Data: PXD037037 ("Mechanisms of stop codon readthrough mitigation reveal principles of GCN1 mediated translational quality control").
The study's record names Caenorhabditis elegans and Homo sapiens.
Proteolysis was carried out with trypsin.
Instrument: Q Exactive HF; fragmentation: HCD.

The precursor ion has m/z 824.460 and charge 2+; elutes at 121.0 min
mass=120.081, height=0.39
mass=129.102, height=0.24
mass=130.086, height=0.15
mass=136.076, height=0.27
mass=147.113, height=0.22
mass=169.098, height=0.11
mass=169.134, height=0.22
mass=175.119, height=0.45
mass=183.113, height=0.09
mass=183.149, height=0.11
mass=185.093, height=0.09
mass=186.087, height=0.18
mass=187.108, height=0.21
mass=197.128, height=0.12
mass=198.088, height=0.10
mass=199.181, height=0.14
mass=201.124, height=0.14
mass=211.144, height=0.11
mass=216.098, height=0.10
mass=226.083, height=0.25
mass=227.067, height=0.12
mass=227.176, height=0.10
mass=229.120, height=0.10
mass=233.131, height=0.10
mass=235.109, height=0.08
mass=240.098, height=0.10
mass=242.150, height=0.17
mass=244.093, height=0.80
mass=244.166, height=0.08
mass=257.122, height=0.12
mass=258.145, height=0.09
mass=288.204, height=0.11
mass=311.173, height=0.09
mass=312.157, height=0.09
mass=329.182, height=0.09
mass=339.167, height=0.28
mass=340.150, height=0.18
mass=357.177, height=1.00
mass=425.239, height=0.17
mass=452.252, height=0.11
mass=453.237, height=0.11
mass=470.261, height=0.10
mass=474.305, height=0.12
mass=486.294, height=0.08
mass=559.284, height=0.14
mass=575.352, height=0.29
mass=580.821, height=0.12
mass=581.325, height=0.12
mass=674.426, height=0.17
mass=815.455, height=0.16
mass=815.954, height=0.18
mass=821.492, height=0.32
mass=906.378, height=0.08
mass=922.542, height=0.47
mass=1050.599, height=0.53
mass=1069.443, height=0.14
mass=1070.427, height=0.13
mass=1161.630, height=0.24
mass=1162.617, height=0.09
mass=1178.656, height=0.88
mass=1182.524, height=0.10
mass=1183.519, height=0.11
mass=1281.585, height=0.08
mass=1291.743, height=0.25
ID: QDLIQQTFVTK[Carboxymethyl]IR
Confidence: 0.75
Other candidates: nothing close
Measured neutral mass: 1646.905 Da
Ion assignments:
* 120.08 = immonium F
* 175.12 = y1+
* 183.11 = int(VT-H2O)
* 199.18 = int(LI-CO)
* 201.12 = int(VT)
* 216.10 = a2+
* 226.08 = b2-H2O+
* 227.07 = b2-NH3+
* 227.18 = int(LI)
* 229.12 = int(DL)
* 242.15 = int(IQ)
* 244.09 = b2+
* 288.20 = y2+
* 329.18 = a3+
* 339.17 = b3-H2O+
* 340.15 = b3-NH3+
* 357.18 = b3+
* 452.25 = b4-H2O+
* 453.24 = b4-NH3+
* 470.26 = b4+
* 474.31 = y3+
* 575.35 = y4+
* 580.82 = y9-H2O++
* 581.33 = y9-NH3++
* 674.43 = y5+
* 815.46 = prec-H2O++
* 815.95 = prec-NH3++
* 821.49 = y6+
* 922.54 = y7+
* 1050.60 = y8+
* 1161.63 = y9-NH3+
* 1178.66 = y9+
* 1291.74 = y10+